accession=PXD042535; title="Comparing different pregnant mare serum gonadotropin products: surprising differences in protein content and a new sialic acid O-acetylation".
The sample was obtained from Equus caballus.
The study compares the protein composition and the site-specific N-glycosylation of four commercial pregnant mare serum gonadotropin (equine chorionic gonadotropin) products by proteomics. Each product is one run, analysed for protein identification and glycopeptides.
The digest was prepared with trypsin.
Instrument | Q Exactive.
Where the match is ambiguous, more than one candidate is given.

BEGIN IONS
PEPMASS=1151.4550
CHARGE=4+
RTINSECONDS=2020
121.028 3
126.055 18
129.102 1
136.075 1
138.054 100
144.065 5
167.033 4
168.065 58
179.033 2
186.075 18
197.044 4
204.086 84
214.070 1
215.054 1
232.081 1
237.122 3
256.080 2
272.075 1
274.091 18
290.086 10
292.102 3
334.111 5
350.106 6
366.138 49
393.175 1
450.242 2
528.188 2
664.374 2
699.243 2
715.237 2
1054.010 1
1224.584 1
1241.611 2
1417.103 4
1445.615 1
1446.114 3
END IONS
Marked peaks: none
Call: no confident match
Precursor neutral mass: 4601.791 Da